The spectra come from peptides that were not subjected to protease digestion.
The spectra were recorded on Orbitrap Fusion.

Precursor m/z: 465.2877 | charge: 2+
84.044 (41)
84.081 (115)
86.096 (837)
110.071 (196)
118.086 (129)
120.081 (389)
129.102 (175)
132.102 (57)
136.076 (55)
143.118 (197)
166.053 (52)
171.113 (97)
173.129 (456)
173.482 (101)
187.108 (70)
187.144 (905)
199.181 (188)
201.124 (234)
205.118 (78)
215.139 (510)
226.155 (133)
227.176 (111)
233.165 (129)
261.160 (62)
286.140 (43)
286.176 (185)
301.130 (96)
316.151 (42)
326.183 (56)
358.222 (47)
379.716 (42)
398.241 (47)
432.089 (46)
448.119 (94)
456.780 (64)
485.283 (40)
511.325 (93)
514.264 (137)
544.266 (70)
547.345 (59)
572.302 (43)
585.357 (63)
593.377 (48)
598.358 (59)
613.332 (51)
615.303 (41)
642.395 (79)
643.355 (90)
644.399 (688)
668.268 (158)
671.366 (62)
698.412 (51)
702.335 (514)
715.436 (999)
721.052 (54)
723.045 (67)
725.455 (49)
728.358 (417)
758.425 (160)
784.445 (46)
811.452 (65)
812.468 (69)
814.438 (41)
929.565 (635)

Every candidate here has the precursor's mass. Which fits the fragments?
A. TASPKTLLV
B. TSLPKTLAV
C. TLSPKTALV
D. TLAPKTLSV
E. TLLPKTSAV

Option D, TLAPKTLSV.

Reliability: confident, 99%
Interpreted peaks: 715.436 y7, 187.144 a2, 86.096 imm. L/I, 644.399 y6, 929.565 precursor, 215.139 b2, 173.129 internal LS-CO, 201.124 internal LS, 286.176 b3, 226.155 internal PK, 118.086 y1, 84.081 imm. K-NH3, 511.325 b5, 205.118 y2, 187.108 y2-H2O, 547.345 y5, 698.412 y7-NH3, 725.455 b7, 358.222 y7²⁺, 398.241 internal APKT